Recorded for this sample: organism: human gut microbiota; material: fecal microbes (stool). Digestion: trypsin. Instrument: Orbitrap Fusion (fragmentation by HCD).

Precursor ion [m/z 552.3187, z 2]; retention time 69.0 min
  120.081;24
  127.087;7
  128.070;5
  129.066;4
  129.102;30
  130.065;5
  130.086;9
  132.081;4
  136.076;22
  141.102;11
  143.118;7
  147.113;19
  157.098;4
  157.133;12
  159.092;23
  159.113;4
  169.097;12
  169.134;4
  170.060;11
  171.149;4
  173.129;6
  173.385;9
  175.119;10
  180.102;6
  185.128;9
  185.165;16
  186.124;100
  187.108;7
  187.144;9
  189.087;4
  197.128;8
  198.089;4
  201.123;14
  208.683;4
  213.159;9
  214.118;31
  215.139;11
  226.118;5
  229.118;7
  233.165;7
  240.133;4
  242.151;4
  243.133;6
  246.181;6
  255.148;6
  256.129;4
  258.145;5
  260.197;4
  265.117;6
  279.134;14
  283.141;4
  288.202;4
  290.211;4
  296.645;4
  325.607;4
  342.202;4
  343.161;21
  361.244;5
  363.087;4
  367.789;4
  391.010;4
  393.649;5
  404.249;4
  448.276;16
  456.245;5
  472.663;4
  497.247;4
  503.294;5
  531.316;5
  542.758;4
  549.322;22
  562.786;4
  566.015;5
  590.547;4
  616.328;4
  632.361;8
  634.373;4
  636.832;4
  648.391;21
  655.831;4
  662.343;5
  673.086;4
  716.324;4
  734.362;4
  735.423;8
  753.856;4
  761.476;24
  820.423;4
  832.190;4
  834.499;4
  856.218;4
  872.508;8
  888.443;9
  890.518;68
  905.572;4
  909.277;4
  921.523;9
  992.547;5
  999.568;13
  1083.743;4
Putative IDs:
1. NVELVTSTLK - very high, 99%
PTMs: none; Calculated monoisotopic mass: 1102.6234 Da; Error: -0.5 ppm; Explained intensity: 41%; Cleavages seen: 8 of 9; Precursor neutral mass: 1102.623 Da
Fragment annotation: 147.113 -> y1 +K, 260.197 -> y2 +L, 361.244 -> y3 +T, 448.276 -> y4 +S, 549.322 -> y5 +T, 648.391 -> y6 +V, 761.476 -> y7 +L, 890.518 -> y8 +E, 214.118 -> b2 +NV, 343.161 -> b3 +E, 456.245 -> b4 +L, 129.102 -> y1-H2O, 130.086 -> y1-NH3, 531.316 -> y5-H2O, 872.508 -> y8-H2O, 186.124 -> a2, 342.202 -> VEL internal